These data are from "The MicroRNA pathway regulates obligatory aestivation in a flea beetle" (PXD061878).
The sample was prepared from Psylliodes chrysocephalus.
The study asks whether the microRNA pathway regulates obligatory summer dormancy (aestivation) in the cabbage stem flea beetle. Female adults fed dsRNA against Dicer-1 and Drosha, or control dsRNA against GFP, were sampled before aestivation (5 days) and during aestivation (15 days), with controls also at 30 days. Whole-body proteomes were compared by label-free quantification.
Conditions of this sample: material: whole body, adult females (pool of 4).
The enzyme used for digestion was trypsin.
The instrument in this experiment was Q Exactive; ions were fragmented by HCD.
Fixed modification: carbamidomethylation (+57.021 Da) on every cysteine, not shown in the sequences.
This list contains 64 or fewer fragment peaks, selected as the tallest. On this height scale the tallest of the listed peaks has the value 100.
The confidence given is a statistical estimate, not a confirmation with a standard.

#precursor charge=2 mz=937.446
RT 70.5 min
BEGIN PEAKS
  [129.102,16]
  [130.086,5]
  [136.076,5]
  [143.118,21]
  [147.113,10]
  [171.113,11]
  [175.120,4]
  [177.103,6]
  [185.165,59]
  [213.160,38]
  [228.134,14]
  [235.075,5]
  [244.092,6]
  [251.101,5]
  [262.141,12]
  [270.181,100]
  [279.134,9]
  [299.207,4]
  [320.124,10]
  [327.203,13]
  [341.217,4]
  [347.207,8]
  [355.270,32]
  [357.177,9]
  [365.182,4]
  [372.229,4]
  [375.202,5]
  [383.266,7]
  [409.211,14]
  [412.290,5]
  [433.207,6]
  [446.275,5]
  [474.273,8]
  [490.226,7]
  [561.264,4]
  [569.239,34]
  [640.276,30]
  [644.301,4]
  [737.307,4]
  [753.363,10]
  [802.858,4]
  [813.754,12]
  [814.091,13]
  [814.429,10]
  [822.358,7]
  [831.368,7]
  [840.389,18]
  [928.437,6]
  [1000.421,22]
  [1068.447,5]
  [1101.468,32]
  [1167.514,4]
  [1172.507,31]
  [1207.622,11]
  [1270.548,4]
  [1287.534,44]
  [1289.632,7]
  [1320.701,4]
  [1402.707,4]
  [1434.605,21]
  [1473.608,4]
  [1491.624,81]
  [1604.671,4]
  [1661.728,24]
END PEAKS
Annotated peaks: y1+ 147.113, y2+ 262.141, y3+ 409.211, y4+ 569.239, y5+ 640.276, y6+ 753.363, y7+ 840.389, y8+ 1000.421, y9+ 1101.468, y10+ 1172.507, y11+ 1287.534, y12+ 1434.605, y13+ 1491.624, y14++ 802.858, y15+ 1661.728, y15++ 831.368, b2+ 213.160, b3+ 270.181, b4+ 383.266, y1-H2O+ 129.102, y1-NH3+ 130.086, y13-H2O+ 1473.608, y13-H2O++ 737.307, y15-H2O++ 822.358, a2+ 185.165, a4+ 355.270, precursor-H2O++ 928.437, int. IG-CO 143.118, int. IG 171.113, int. GIG 228.134, int. GFD 320.124, int. IGIG 341.217, int. GIGF 375.202, int. IGFD 433.207
Possible sequences: {"VIGIGFDATCSLACFDK": 0.99}
Share of listed intensity explained: 79% | Cleavages seen: 15 of 16 | Species: Psylliodes chrysocephalus | Stretches of unproven order: V1-I2